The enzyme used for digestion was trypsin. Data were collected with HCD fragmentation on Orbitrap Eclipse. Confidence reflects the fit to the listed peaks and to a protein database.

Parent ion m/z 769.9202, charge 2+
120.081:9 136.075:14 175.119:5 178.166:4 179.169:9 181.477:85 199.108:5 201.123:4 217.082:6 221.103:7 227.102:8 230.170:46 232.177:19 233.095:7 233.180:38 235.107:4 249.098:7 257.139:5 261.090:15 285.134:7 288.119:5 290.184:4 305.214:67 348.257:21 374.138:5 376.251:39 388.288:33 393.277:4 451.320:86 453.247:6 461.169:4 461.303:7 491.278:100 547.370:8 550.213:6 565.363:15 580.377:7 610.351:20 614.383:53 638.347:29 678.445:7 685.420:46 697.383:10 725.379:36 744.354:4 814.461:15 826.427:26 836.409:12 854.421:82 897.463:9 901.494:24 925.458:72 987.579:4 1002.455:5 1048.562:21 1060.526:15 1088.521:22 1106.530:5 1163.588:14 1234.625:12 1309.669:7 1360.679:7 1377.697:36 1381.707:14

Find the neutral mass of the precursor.
It comes to 1537.826 Da, via (m/z − 1.00728) × 2.

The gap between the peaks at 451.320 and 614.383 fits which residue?
They sit 163.063 apart, and that matches tyrosine (Y) (residue mass 163.063).

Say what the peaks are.
y1 +K(tmtpro) (451.320); y2 +Y (614.383); y3 +A (685.420); y4 +E (814.461); y5 +S (901.494); y6 +F (1048.562); y7 +D (1163.588); b1 +(tmtpro)-A (376.251); b2 +D (491.278); b3 +F (638.347); b4 +S (725.379); b5 +E (854.421); b6 +A (925.458); b7 +Y (1088.521); b5-H2O (836.409); a1 (348.257); a3 (610.351); a4 (697.383); a5 (826.427); a6 (897.463); a7 (1060.526); internal SE (217.082); internal FS (235.107); internal SEA (288.119); F immonium (120.081); Y immonium (136.075); whole tag (305.214)

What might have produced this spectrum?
{"(tmtpro)-ADFSEAYK(tmtpro)": 0.99}

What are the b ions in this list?
b1, b2, b3, b4, b5, b6 and b7.

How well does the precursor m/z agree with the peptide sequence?
Theoretical m/z 769.9210; mass error -1.0 ppm.

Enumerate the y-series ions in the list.
y1, y2, y3, y4, y5, y6 and y7.